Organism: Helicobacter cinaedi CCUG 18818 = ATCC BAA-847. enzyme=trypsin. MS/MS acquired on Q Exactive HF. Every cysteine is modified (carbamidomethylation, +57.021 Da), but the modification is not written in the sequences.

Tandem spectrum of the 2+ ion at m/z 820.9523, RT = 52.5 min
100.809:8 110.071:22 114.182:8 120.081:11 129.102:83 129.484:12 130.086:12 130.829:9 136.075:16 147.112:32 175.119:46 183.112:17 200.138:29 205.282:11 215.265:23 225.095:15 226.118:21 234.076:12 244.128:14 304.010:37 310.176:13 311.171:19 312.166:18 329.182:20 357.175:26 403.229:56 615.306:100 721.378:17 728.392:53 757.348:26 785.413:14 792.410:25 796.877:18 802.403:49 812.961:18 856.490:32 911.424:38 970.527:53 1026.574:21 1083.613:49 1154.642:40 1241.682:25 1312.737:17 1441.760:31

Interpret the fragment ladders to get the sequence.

The precursor has m/z 820.9523 and charge 2+, which gives a neutral mass of 1639.890 Da.

y ions, from the C-terminus, starting at water plus a proton (19.018):
y1 175.119: +156.101 = R
y3 403.229: +228.110 = maybe D + L/I, or E + V, or M + P; order not shown
y5 615.306: +212.077 = maybe D + P; order not shown
y6 728.392: +113.086 = L/I
y7 856.490: +128.098 = K
y8 970.527: +114.037 = N
y9 1083.613: +113.086 = L/I
y10 1154.642: +71.029 = A
y11 1241.682: +87.040 = S
y13 1441.760: +200.078 = maybe A + E; order not shown
Last y -> MH+ (whole peptide): 199.14 = maybe A + K; order not shown

b-ion series, N-terminus onward, starting at 1.007 (a proton):
b2 200.138: +199.131 = maybe A + K; order not shown
b3 329.182: +129.044 = E
b? 785.413: +456.231 = an unresolved gap

The complement of y 1241.682 lies 71.04 from b 329.182: A

These singly charged ions give only part of the sequence: <199.131>EASALNKL<212.077><228.110>R. L = Leu or Ile.

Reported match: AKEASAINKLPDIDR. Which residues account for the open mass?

199.131: AK, 199.132 by calculation
212.077: PD, 212.080 by calculation
228.110: ID, 228.111 by calculation
Calculated mass 1639.889 Da; observed 1639.890 Da.

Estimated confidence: confident, 99%
Peaks accounted for: y1+ 175.119 | y3+ 403.229 | y5+ 615.306 | y6+ 728.392 | y7+ 856.490 | y8+ 970.527 | y9+ 1083.613 | y10+ 1154.642 | y11+ 1241.682 | y13+ 1441.760 | y13++ 721.378 | b2+ 200.138 | b3+ 329.182 | b8+ 785.413 | b2-NH3+ 183.112 | b3-H2O+ 311.171